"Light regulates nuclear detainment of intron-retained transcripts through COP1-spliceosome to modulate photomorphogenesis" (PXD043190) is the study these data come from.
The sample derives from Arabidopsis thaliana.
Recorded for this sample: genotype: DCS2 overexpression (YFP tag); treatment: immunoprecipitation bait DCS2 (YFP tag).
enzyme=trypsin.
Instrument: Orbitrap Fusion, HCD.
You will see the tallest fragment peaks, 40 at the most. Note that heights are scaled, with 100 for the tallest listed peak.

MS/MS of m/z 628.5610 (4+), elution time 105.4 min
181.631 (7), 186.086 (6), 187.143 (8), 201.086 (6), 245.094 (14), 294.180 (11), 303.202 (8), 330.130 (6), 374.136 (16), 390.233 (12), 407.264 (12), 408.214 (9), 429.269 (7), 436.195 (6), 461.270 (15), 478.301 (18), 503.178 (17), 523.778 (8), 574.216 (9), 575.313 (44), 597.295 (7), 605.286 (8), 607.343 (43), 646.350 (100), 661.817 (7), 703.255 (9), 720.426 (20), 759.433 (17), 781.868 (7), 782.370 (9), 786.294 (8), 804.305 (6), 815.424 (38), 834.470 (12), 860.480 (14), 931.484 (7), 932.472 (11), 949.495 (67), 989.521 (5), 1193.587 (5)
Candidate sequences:
1. PPVLAELNDPM[+15.9949]EEAETIANASGVK (prob. 0.99)
Modifications: oxidation on M11
Molecular formula: C107H175N27O40S
Calculated monoisotopic mass: 2510.2210 Da
Mass error: -2.4 ppm
Matched intensity: 81%
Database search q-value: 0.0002
Neutral mass: 2510.215 Da
Termini: one end was not made by the enzyme
Order taken from the database: P1-V3, P10-M11, E12-A14, G22-K24
What each peak is:
181.631 7 unassigned
186.086 6 internal AN
187.143 8 unassigned
201.086 6 internal AE
245.094 14 internal PM[+15.9949]
294.180 11 b3
303.202 8 y3
330.130 6 internal EEA
374.136 16 internal PM[+15.9949]E
390.233 12 y4
407.264 12 b4
408.214 9 unassigned
429.269 7 unassigned
436.195 6 unassigned
461.270 15 y5
478.301 18 b5
503.178 17 internal PM[+15.9949]EE
523.778 8 unassigned
574.216 9 internal PM[+15.9949]EEA
575.313 44 y6
597.295 7 unassigned
605.286 8 unassigned
607.343 43 b6
646.350 100 y7
661.817 7 unassigned
703.255 9 internal PM[+15.9949]EEAE
720.426 20 b7
759.433 17 y8
781.868 7 y15^2
782.370 9 y15^2 M+1
786.294 8 unassigned
804.305 6 unassigned
815.424 38 unassigned
834.470 12 b8
860.480 14 y9
931.484 7 b9-H2O
932.472 11 b9-NH3
949.495 67 b9
989.521 5 y10
1193.587 5 b11